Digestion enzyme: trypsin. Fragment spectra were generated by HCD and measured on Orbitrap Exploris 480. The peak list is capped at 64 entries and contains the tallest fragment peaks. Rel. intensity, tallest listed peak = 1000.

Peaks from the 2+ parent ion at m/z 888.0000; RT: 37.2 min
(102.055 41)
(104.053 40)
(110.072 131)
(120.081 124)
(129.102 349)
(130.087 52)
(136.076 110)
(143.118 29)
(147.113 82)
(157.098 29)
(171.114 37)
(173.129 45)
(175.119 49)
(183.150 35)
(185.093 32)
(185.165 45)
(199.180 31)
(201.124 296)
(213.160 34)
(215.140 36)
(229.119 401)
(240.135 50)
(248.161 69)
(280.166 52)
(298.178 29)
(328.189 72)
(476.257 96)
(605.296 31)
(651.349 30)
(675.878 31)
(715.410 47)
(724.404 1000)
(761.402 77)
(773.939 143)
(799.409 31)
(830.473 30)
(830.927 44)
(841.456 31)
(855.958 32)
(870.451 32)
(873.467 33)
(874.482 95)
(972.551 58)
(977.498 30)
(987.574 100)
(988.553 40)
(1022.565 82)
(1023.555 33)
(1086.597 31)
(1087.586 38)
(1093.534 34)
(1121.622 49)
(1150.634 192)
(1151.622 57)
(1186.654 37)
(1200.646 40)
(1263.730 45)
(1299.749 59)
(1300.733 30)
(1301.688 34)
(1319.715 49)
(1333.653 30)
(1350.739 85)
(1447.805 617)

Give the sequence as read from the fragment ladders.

The 2+ precursor ion, m/z 888.0000, has neutral mass 1773.985 Da.

We read the y series from the C-terminus, starting from water plus a proton (19.018):
y1 147.113: +128.095 = K
y2 248.161: +101.048 = T
y4 476.257: +228.096 = tentatively D + L/I, or E + V, or M + P, or N + N, order unknown
y5 605.296: +129.039 = E
y6 761.402: +156.106 = R
y7 874.482: +113.080 = L/I
y8 987.574: +113.092 = L/I
y9 1150.634: +163.060 = Y
y10 1263.730: +113.096 = L/I
y12 1447.805: +184.075 = tentatively P + S, order unknown
MH+ - last y ion: 327.19 = a gap, left open

b ions, from the N-terminus, starting at a proton (1.007):
b2 229.119: +228.112 = tentatively D + L/I, or E + V, or M + P, order unknown
b3 328.189: +99.070 = V
b(n) 1299.749: +971.560 = a gap, left open

What the steps support is <gap 228.112>V<gap 184.075>LYLLRE<gap 228.096>TK; they leave the rest open. Each L may be isoleucine.

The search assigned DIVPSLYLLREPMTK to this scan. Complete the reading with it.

DI weighs 228.111, for the gap of 228.112.
PS weighs 184.085, for the gap of 184.075.
PM weighs 228.093, for the gap of 228.096.
The whole peptide comes to 1773.970 Da, against 1773.985 measured.

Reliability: 99%
Peak identities:
102.06 → E immonium
104.05 → M immonium
129.10 → y(1)-18
130.09 → y(1)-17
136.08 → Y immonium
147.11 → y(1)
157.10 → int. PS-28
185.09 → int. PS
185.17 → int. IV-28
201.12 → a(2)
213.16 → int. IV
229.12 → b(2)
248.16 → y(2)
280.17 → int. PSL-18
298.18 → int. PSL
328.19 → b(3)
476.26 → y(4)
605.30 → y(5)
675.88 → y(11)^2
715.41 → y(12)-18^2
724.40 → y(12)^2
761.40 → y(6)
773.94 → y(13)^2
830.47 → y(14)^2
874.48 → y(7)
987.57 → y(8)
1150.63 → y(9)
1263.73 → y(10)
1299.75 → b(11)
1350.74 → y(11)
1447.81 → y(12)